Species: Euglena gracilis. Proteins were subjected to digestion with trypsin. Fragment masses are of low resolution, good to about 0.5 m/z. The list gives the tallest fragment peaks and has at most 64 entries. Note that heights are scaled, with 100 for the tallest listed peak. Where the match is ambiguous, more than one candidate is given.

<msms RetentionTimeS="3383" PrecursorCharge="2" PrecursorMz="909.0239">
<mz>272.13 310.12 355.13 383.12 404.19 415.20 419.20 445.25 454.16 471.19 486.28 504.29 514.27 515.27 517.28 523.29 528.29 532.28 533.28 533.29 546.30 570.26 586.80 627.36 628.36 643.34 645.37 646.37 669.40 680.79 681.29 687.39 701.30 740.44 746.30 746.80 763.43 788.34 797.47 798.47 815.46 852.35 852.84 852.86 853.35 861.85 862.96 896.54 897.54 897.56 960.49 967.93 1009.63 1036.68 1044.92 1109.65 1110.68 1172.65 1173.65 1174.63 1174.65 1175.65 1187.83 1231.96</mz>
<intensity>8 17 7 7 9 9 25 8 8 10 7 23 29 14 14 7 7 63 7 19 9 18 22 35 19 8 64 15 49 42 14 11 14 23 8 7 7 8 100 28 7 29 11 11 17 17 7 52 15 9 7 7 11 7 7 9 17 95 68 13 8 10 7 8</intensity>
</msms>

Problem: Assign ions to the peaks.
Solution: 272.13 -> b3, 404.19 -> y3, 419.20 -> b4, 504.29 -> a5, 514.27 -> b5-18, 517.28 -> y4, 532.28 -> b5, 533.28 -> b5 13C, 586.80 -> y10^2+, 627.36 -> b6-18, 628.36 -> b6-18 13C, 643.34 -> y11^2+, 645.37 -> b6, 646.37 -> b6 13C, 669.40 -> y6-18, 687.39 -> y6, 797.47 -> y7-18, 798.47 -> y7-18 13C, 815.46 -> y7, 1172.65 -> y10, 1173.65 -> y10 13C, 1187.83 -> b11

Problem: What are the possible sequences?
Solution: TVAFLIPM(+15.99)IQGILTQR (99%)

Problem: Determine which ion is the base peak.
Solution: The peak at m/z 797.47 is y7-18: the last 7 residues (QGILTQR), charge 1+ after loss of water.

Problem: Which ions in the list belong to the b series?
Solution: b3, b4, b5, b6 and b11.